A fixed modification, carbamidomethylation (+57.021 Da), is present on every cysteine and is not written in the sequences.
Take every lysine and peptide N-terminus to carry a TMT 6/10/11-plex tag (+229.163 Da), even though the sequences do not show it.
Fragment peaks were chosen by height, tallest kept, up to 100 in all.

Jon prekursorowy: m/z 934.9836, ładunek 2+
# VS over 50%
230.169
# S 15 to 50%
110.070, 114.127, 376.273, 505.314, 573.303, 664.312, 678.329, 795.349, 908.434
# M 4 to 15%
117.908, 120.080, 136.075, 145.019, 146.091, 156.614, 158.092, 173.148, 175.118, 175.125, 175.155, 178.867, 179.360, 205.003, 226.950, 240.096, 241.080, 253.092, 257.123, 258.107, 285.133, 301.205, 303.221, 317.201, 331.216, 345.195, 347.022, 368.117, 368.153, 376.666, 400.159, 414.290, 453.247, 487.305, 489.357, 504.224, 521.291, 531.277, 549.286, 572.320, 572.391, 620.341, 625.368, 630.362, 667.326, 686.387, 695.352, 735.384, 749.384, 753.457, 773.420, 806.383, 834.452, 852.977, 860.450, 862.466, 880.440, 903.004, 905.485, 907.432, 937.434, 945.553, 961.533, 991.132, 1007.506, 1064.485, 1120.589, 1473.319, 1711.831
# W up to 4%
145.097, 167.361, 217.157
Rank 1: TSMDMLVLEDEK - 0.99
Chemical formula: C74[13C]8H139N15[15N]2O27S2; Precursor error: -8.0 ppm; Explained intensity: 42%; Bonds covered: 10 of 11
Fragment matches:
230.17 → cleaved tag
303.22 → a1
331.22 → b1
376.27 → y1
487.31 → y2-H2O
505.31 → y2
521.29 → a3
531.28 → b3-H2O
549.29 → b3
620.34 → y3
664.31 → b4
749.38 → y4
795.35 → b5
862.47 → y5
880.44 → a6
908.43 → b6
961.53 → y6
1007.51 → b7
1120.59 → b8

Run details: They suggest casein labelled with tandem mass tags (TMT) and measured in four runs, possibly as a method or standard test. Proteolytic enzyme: trypsin. Peptides were fragmented with HCD.